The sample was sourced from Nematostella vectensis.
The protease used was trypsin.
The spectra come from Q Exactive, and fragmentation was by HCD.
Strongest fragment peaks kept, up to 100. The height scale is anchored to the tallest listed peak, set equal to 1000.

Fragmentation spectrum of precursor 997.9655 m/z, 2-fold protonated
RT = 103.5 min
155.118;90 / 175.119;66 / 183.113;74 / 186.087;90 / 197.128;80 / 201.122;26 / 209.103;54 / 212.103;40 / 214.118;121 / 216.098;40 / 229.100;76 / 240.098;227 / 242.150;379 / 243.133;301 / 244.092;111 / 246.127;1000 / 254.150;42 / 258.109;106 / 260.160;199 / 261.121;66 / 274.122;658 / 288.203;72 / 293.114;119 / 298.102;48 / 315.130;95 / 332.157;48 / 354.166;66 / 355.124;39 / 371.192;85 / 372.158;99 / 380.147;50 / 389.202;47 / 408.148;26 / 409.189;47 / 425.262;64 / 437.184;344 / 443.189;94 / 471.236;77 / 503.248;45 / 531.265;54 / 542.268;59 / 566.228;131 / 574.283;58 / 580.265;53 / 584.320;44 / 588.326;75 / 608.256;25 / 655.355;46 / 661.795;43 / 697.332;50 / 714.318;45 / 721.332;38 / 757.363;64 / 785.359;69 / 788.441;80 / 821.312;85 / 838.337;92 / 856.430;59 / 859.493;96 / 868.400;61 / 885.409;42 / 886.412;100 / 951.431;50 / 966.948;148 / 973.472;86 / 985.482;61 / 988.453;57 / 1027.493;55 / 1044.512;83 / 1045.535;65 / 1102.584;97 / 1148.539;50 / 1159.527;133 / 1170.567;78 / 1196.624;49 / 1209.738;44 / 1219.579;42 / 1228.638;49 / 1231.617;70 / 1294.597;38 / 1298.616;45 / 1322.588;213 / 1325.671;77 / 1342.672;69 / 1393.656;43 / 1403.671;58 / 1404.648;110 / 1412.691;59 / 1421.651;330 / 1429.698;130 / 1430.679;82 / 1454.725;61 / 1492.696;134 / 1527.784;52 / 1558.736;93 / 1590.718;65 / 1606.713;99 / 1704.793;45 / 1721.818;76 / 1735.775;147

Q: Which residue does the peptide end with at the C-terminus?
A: The residue is leucine or isoleucine (L/I).

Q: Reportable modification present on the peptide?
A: Yes, specifically carbamidomethylation on C1.

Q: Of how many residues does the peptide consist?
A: It contains 17 residues.

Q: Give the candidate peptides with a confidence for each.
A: C[Carbamidomethyl]LYESNAIAHYVANEQL
Confidence in the match: 0.99
Alternatives: n/a

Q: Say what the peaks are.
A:
186.087 internal-NA
209.103 internal-AH
216.098 internal-NE-CO
240.098 internal-EQ-H2O
242.150 y2-H2O+
243.133 y2-NH3+
244.092 internal-NE
246.127 a2+
258.109 internal-EQ
260.160 y2+
274.122 b2+
293.114 internal-YE
315.130 internal-ANE
371.192 y3-H2O+
380.147 internal-YES
389.202 y3+
409.189 a3+
437.184 b3+
443.189 internal-ANEQ
471.236 internal-AHYV
503.248 y4+
566.228 b4+
574.283 y5+
580.265 b10++
661.795 b11++
821.312 b7-NH3+
838.337 b7+
868.400 b15++
951.431 b8+
973.472 y8+
1027.493 y9-NH3+
1044.512 y9+
1159.527 b10+
1228.638 y11+
1322.588 b11+
1325.671 y12-NH3+
1342.672 y12+
1393.656 a12+
1404.648 b12-NH3+
1412.691 y13-NH3+
1421.651 b12+
1429.698 y13+
1492.696 b13+
1558.736 y14+
1606.713 b14+
1704.793 y15-NH3+
1721.818 y15+
1735.775 b15+

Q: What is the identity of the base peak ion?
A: You are looking at a2+ at m/z 246.127, which corresponds to the first 2 residues (CL), charge 1+, minus CO.